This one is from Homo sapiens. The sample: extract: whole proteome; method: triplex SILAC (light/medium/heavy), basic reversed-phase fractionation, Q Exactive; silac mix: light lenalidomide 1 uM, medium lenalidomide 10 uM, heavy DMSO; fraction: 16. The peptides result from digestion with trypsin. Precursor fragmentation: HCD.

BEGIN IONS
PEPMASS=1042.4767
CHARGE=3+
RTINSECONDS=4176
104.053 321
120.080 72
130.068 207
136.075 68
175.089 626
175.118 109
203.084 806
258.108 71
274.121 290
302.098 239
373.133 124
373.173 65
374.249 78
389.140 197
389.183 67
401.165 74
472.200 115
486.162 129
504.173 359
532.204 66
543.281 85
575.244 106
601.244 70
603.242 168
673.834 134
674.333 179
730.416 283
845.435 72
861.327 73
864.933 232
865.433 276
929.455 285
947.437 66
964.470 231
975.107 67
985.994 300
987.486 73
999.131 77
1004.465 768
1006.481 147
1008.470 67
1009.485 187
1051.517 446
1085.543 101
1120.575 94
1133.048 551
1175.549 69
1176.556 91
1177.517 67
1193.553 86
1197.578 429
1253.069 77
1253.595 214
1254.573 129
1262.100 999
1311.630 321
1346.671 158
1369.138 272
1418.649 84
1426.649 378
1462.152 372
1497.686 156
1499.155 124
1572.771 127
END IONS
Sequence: MAADDVEEYMIERPEPEFQDLNEKAR
Chance of being right: 99%
Modifications: none; Molecular formula: C133H205N35O48S2; Calculated monoisotopic mass: 3124.4118 Da; Matched intensity: 71%; From protein: Programmed cell death protein 10 (PDCD10, Q9BUL8); Observed mass: 3124.408 Da; Stretches of unproven order: P14-E15, P16-E17, F18-D20, L21-E23, K24-A25
Fragment matches: imm. M = 104.05, imm. F = 120.08, imm. Y = 136.08, a2 = 175.09, y1 = 175.12, b2 = 203.08, int AAD = 258.11, b3 = 274.12, int ADD = 302.10, int AADD = 373.13, y3 = 374.25, int ADDV = 401.17, int DLNE = 472.20, b5-18 = 486.16, b5 = 504.17, a6 = 575.24, b6 = 603.24, y11(2+) = 673.83, y11(2+) iso1 = 674.33, y6 = 730.42, b8 = 861.33, y14(2+) = 864.93, y14(2+) iso1 = 865.43, y15(2+) = 929.46, y16(2+) = 985.99, y17(2+) = 1051.52, y9 = 1120.58, y18(2+) = 1133.05, y19(2+) = 1197.58, y20(2+) = 1262.10, y21(2+) = 1311.63, y11 = 1346.67, y22(2+) = 1369.14, y23(2+) = 1426.65, y25(2+) = 1497.69, y13 = 1572.77